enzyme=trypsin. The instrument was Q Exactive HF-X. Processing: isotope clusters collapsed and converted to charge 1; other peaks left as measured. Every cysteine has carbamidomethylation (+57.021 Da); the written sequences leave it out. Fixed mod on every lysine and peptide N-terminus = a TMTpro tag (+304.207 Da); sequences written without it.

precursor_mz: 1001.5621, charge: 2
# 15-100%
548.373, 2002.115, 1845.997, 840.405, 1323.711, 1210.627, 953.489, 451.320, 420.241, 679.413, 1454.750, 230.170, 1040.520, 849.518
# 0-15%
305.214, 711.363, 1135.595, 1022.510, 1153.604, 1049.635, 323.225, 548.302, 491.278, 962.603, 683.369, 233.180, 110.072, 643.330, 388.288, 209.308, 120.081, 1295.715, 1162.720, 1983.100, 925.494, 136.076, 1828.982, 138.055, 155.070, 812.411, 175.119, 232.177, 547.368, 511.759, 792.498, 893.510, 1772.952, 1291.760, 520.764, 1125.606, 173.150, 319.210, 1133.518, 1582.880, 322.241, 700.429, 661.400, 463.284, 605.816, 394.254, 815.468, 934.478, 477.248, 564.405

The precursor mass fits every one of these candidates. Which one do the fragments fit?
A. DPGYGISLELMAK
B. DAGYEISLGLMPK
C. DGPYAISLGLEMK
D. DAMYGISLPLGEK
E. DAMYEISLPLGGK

The answer is B, DAGYEISLGLMPK.

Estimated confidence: 0.99
Peaks accounted for: 548.373 = y2, 2002.115 = p, 840.405 = b5, 1323.711 = b10, 1210.627 = b9, 953.489 = b6, 451.320 = y1, 420.241 = b1, 679.413 = y3, 1454.750 = b11, 1040.520 = b7, 849.518 = y5, 305.214 = whole tag, 711.363 = b4, 1135.595 = b8-18, 1022.510 = b7-18, 1153.604 = b8, 1049.635 = y7, 548.302 = b3, 491.278 = b2, 962.603 = y6, 683.369 = a4, 1295.715 = a10, 1162.720 = y8, 925.494 = a6, 136.076 = imm. Y, 812.411 = a5, 792.498 = y4, 1291.760 = y9, 1125.606 = a8, 1582.880 = y12, 661.400 = y3-18, 463.284 = a2